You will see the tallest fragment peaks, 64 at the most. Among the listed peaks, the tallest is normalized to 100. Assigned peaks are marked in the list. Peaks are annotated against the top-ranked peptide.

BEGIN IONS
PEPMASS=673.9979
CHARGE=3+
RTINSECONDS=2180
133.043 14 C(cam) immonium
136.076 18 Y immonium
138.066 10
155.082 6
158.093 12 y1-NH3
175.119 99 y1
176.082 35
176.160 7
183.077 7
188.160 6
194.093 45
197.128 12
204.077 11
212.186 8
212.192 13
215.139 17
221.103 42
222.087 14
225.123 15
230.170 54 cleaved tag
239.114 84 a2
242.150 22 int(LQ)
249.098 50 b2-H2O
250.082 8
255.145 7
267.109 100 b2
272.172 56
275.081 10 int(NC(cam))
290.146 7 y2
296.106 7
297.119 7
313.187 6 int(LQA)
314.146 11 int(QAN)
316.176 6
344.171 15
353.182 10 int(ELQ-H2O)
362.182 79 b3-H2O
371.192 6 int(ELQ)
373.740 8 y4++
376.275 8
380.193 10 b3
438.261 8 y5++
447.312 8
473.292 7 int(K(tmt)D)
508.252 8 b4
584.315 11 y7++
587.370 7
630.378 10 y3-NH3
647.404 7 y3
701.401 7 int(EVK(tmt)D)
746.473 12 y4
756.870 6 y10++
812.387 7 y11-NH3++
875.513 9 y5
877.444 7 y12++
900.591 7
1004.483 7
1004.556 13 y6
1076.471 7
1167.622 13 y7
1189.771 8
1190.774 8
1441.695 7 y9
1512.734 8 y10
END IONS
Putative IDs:
- HELQANC(cam)YEEVK(tmt)DR - 0.99
Modifications: carbamidomethylation on C7 and a TMT 6/10/11-plex tag on K12
Elemental formula: C82[13C]4H135N24[15N]O29S
Theoretical neutral mass: 2018.9683 Da
Precursor mass error: +1.8 ppm
Matched intensity: 64%
Bond coverage: 11 of 13
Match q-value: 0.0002
Measured neutral mass: 2018.972 Da

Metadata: The sample originates from Mus musculus. Recorded for this sample: material: liver. Protease for the digest: trypsin. Instrument | Q Exactive HF.